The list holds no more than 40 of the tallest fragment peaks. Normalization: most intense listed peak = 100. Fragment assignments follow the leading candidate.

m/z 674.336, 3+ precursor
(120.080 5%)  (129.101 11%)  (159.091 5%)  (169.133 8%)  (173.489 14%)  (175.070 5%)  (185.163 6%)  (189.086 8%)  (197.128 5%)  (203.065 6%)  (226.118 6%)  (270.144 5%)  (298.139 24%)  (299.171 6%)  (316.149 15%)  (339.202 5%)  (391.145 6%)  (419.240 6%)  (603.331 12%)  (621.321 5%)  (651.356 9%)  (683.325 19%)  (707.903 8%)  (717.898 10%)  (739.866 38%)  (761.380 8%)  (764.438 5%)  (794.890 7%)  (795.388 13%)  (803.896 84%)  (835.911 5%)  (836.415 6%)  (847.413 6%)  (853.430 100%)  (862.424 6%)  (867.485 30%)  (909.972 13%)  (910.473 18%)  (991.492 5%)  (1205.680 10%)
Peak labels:
mz,ion
621.321,y5
847.413,y7
683.325,y11^2
739.866,y12^2
803.896,y13^2
853.430,y14^2
909.972,y15^2
203.065,b2
316.149,b3
794.890,y13-18^2
795.388,y13-17^2
298.139,b3-18
175.070,a2
120.080,immonium F
910.473,y15^2+i
First choice: DSIVQLC[Carbamidomethyl]TTRPERPMAF
Posterior probability: 0.90
Modified residues: carbamidomethylation on C7
Molecular formula: C86H141N25O27S2
Calculated monoisotopic mass: 2019.9870 Da
Matched intensity: 63%
Protein: cAMP-dependent protein kinase type I-alpha regulatory subunit (Prkar1a, Q9DBC7)
Position in protein: 33-49
Organism: Mus musculus
Specificity: one end was not made by the enzyme

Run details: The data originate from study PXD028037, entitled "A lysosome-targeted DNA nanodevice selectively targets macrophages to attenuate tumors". Origin (species): Mus musculus. Proteins were digested with trypsin. How were the spectra acquired? On Orbitrap Fusion Lumos, using HCD.